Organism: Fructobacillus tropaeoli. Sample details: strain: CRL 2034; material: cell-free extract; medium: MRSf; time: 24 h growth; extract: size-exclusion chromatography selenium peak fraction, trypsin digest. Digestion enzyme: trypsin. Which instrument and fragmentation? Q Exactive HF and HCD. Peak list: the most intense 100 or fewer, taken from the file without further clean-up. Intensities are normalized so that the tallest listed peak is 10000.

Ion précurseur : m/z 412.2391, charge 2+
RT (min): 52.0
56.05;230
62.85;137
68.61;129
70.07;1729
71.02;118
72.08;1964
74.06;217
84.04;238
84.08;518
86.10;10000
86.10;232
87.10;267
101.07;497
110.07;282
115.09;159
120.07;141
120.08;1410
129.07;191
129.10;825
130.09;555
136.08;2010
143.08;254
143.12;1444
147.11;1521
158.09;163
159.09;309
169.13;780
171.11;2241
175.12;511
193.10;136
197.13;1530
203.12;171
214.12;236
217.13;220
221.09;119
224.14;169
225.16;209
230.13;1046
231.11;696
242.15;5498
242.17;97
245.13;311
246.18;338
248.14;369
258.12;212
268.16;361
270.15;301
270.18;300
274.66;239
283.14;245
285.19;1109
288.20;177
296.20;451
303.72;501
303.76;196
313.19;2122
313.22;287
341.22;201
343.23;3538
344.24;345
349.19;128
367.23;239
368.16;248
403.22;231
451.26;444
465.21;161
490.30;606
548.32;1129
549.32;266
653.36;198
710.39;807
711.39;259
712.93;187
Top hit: LGYFPVK
Estimated confidence: confident, 99%
Modifications: none
Cleavages seen: 6 of 6
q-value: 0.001
Protein: Nicotinamide phosphoribosyltransferase (FTRO_0012270, A0A3F3GWP9)
Residues: 92-98
Neutral mass: 822.464 Da
Cleavage: one end was not made by the enzyme
Residues whose order the peaks leave open: none
Peaks accounted for: 147.11 y1, 246.18 y2, 343.23 y3, 490.30 y4, 653.36 y5, 710.39 y6, 171.11 b2, 129.10 y1-H2O, 130.09 y1-NH3, 143.12 a2, 169.13 internal PV-CO, 193.10 internal GY-CO, 197.13 internal PV, 217.13 internal FP-CO, 221.09 internal GY, 245.13 internal FP, 368.16 internal GYF, 465.21 internal GYFP, 70.07 immonium P, 72.08 immonium V, 84.08 immonium K-NH3, 86.10 immonium L/I, 120.08 immonium F, 136.08 immonium Y, 87.10 immonium L/I iso1, 344.24 y3 iso1, 711.39 y6 iso1